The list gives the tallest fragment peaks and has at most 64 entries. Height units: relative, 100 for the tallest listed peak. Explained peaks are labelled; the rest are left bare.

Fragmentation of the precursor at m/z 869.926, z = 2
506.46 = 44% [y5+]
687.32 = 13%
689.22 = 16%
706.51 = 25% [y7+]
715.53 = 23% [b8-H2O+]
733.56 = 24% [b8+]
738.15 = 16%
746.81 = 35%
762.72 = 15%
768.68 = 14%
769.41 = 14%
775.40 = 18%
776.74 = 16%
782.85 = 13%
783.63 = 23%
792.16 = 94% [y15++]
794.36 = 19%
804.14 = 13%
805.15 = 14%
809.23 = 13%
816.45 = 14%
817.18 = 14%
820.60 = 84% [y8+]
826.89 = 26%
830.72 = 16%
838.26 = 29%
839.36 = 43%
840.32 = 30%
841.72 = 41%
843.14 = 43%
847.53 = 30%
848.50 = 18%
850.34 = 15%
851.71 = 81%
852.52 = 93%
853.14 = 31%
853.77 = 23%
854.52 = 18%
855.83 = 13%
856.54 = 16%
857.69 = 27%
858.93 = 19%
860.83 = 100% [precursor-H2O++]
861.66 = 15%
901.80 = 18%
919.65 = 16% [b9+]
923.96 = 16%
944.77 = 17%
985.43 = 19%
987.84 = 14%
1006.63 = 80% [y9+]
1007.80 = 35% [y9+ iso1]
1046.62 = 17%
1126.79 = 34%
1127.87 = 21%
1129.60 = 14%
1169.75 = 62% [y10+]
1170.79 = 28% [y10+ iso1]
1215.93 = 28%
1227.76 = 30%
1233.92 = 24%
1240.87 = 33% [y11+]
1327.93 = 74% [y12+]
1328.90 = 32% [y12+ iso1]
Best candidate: VGPSASAYWNTVSTNGK [high]
Modified residues: none; Monoisotopic mass: 1737.8322 Da; Bond coverage: 8 of 16; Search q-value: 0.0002; Observed mass: 1737.837 Da; Residues the ladder does not order: V1-G2, P3-A5, T11-V12, S13-K17

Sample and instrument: Sample organism: Selaginella moellendorffii. Recorded for this sample: run type: fraction series; material: green tissue; extract: native protein extract, size exclusion chromatography; fraction: SEC fraction 05. The protease here was trypsin. Instrument | Orbitrap Fusion Lumos. Fragment m/z values are accurate only to about 0.5.